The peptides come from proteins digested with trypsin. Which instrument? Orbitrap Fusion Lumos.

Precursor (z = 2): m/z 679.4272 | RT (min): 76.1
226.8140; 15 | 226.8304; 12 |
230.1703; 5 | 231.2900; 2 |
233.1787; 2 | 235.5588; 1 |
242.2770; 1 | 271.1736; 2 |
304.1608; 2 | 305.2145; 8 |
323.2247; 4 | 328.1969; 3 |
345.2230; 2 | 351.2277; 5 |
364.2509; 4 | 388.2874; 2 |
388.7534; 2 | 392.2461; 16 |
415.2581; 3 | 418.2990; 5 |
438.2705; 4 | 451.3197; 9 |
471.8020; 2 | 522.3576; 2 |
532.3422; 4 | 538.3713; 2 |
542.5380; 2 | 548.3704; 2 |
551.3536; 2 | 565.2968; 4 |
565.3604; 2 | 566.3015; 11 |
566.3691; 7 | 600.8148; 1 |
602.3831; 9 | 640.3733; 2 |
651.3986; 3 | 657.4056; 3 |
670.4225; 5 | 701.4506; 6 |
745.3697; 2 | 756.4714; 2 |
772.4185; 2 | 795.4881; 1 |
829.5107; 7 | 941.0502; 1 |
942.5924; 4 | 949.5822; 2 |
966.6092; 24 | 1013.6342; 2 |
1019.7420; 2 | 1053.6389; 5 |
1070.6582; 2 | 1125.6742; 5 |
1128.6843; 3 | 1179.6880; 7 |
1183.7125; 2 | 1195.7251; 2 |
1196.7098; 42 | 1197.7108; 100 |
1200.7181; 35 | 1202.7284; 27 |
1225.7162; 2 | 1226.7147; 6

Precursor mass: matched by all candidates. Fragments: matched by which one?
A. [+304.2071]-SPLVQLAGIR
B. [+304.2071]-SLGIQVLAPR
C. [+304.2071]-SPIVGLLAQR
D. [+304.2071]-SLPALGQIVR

Candidate A, [+304.2071]-SPLVQLAGIR.

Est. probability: 0.99
Fragment matches:
y2-NH3+: 271.1736
whole tag: 305.2145
y3-NH3+: 328.1969
y3+: 345.2230
a1+: 364.2509
b1+: 392.2461
int. PLVQ: 438.2705
int. PLVQL: 551.3536
b3+: 602.3831
y6-NH3+: 640.3733
y6+: 657.4056
prec-H2O++: 670.4225
b4+: 701.4506
y7+: 756.4714
b5+: 829.5107
b6+: 942.5924
y9-NH3+: 949.5822
y9+: 966.6092
b7+: 1013.6342
b8+: 1070.6582